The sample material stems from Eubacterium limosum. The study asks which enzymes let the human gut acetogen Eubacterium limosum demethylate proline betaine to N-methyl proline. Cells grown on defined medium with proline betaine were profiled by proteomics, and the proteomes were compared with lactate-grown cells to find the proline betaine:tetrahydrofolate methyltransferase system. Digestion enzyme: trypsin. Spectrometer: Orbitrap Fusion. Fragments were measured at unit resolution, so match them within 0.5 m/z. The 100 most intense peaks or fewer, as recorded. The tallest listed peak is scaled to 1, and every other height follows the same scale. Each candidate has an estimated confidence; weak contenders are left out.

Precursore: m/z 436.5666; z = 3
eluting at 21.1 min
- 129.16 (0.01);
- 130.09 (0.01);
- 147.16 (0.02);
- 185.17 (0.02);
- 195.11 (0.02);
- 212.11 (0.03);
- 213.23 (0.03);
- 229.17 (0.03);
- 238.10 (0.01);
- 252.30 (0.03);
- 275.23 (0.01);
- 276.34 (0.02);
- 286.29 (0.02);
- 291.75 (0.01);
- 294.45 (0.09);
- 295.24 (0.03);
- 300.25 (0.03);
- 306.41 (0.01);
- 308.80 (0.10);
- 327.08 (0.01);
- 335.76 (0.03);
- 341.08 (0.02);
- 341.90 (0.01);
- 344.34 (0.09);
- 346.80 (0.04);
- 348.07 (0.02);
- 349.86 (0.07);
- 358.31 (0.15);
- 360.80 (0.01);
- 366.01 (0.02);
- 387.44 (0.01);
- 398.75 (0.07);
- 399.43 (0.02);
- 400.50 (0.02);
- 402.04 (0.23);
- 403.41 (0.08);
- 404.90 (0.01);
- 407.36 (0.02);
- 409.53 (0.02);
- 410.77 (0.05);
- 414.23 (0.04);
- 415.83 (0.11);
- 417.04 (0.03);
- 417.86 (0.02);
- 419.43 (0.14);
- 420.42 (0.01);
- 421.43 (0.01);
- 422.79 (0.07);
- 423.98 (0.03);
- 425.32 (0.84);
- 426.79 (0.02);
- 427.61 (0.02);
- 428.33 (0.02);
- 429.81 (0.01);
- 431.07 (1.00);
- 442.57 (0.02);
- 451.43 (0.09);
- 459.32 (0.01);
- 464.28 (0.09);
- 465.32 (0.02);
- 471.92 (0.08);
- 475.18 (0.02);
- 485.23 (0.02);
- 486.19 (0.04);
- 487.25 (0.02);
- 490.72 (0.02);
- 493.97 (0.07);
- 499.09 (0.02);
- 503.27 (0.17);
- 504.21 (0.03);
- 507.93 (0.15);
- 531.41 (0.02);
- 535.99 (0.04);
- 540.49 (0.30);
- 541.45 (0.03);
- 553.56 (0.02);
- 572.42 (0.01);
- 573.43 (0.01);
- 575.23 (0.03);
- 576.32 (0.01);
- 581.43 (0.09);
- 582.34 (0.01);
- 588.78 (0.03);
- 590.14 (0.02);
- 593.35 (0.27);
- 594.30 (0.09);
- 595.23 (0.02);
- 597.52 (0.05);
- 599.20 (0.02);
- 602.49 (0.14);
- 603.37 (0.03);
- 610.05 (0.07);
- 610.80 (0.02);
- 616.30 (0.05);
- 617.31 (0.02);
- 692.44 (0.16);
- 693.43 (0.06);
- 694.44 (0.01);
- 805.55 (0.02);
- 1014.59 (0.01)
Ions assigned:
- 147.16: y1
- 407.36: y3
- 464.28: y4
- 593.35: y5
- 692.44: y6
- 346.80: y6 2+
- 805.55: y7
- 403.41: y7 2+
- 471.92: y8 2+
- 540.49: y9 2+
- 597.52: y10 2+
- 229.17: b2
- 503.27: b4
- 616.30: b5
- 308.80: b5 2+
- 358.31: b6 2+
- 422.79: b7 2+
- 451.43: b8 2+
- 507.93: b9 2+
- 581.43: b10 2+
- 212.11: b2-NH3
- 485.23: b4-H2O
- 486.19: b4-NH3
- 465.32: y4 iso1
- 504.21: b4 iso1
- 594.30: y5 iso1
- 617.31: b5 iso1
- 693.43: y6 iso1
Top candidate: NNHHIVEGIFK
Estimated confidence: high
Calculated monoisotopic mass: 1306.6782 Da
Intensity explained: 36%
Bonds covered: 10 of 10
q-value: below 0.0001
Source protein: Imidazoleglycerol-phosphate dehydratase (hisB, A0ABT5USD6)
Residues: 158-168
Protein's organism: Eubacterium limosum
Measured neutral mass: 1306.678 Da